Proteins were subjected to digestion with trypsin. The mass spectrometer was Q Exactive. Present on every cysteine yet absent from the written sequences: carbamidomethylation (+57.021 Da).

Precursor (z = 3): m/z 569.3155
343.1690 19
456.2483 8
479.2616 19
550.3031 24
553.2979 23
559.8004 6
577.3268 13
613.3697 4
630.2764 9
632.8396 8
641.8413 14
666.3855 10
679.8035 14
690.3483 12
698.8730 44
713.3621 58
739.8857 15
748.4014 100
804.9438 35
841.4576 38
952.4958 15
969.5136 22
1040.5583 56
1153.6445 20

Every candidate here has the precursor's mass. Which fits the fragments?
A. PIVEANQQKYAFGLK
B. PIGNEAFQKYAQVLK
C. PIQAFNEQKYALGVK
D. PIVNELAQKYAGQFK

Choice D (PIVNELAQKYAGQFK). Tally of matched b and y ions: 3 for A, 2 for B, 2 for C and 14 for D.

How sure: 99%
Annotated peaks: int. IVNE 456.2483, y4+ 479.2616, y5+ 550.3031, b5+ 553.2979, y10++ 577.3268, y11-H2O++ 632.8396, y11++ 641.8413, b6+ 666.3855, y12-NH3++ 690.3483, y12++ 698.8730, y6+ 713.3621, y13-NH3++ 739.8857, y13++ 748.4014, y14++ 804.9438, y7+ 841.4576, y8-NH3+ 952.4958, y8+ 969.5136, y9+ 1040.5583, y10+ 1153.6445